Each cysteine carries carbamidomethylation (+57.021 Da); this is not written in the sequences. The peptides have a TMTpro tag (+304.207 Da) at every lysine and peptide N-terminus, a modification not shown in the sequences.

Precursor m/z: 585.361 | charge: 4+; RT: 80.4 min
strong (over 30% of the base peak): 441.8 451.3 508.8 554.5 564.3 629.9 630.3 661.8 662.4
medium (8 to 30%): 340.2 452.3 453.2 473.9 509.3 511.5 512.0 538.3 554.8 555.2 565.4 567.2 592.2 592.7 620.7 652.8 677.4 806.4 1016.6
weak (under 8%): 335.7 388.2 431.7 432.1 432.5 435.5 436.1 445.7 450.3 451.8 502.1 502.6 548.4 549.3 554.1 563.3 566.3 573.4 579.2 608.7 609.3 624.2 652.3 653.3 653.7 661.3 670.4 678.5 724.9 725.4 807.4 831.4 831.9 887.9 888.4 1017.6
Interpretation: HLDGYKPLELLK (confidence 99%)
Mods: only the fixed ones
Formula: C91[13C]21H183N19[15N]6O27
Residues the ladder does not order: H1-L2, G4-Y5
Labelled peaks: 335.7 is b3++, 441.8 is b6+++, 445.7 is b5++, 451.3 is y1, 473.9 is b7+++, 508.8 is y6++, 512.0 is b8+++, 538.3 is y8+++ or b2-NH3, 554.8 is b9+++, 555.2 is b2, 564.3 is y2, 565.4 is y2 iso1, 630.3 is b11+++, 652.8 is b6-H2O++, 661.8 is b6++, 670.4 is b3, 677.4 is y3, 678.5 is y3 iso1, 724.9 is y7++, 806.4 is y4 or y8++, 831.4 is b9++, 887.9 is b10++, 1016.6 is y6, 1017.6 is y6 iso1

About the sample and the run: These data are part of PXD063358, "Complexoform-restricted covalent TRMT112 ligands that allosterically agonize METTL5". The sample was obtained from Homo sapiens. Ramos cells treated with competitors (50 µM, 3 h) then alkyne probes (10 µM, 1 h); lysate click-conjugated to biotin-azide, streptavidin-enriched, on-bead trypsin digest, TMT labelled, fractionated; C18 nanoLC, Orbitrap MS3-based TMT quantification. Sample conditions: strain: Ramos; material: cells; extract: streptavidin enrichment of probe-labelled proteins (protein-directed ABPP); method: TMT multiplex, MS3, Orbitrap; multiplexed conditions: DMSO or competitors FWG-1A, FWG-1B, FWG-2A, FWG-2B (50 µM, 3 h) followed by alkyne probes FWG-3A, FWG-3B, FWG-4A, FWG-4B (10 µM, 1 h); fraction: 09. Digest: trypsin. Dissociation method: CID. The fragment scans are low resolution (about ±0.5 m/z).